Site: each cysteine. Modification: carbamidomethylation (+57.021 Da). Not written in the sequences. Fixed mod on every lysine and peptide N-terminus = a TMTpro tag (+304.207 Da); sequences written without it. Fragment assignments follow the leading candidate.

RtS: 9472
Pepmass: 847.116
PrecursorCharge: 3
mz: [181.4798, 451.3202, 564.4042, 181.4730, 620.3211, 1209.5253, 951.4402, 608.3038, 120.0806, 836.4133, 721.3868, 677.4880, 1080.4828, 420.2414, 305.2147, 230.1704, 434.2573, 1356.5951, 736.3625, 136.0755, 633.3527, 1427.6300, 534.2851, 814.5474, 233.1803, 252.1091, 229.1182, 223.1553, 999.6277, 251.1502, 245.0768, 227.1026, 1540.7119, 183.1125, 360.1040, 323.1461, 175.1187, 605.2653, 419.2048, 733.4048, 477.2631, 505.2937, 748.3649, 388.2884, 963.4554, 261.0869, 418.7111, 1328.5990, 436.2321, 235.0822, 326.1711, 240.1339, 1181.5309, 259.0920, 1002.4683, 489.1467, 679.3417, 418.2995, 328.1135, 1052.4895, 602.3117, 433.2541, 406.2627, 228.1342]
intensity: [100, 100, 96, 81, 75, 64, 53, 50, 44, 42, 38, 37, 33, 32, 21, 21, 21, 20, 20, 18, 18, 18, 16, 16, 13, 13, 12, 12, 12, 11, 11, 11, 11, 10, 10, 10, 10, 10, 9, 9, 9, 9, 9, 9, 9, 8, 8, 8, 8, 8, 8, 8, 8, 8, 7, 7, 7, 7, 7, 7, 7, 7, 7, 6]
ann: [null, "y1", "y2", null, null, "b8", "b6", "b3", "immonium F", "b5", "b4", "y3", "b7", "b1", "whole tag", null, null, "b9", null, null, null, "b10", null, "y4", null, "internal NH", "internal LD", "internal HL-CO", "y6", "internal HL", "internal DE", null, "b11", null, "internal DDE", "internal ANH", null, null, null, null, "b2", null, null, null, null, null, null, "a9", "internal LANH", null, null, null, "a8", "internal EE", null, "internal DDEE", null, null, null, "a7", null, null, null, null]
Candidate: DGMLDDEEFALANHLIK [0.99]
Monoisotopic mass: 2538.3285 Da
Matched intensity: 59%
Backbone bonds with an ion: 15 of 16
Protein: EH domain-containing protein 3 (Ehd3, Q9QXY6)
Location: 493-509
Neutral mass: 2538.326 Da

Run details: Species listed for the study: Homo sapiens and Mus musculus. Conditions of this sample: run type: fraction series; material: hippocampus; tmt channels: wild type and Crbn knockout mice (4 each); fraction: 4. The protease used was trypsin. Fragment spectra were generated by HCD and measured on Orbitrap Eclipse.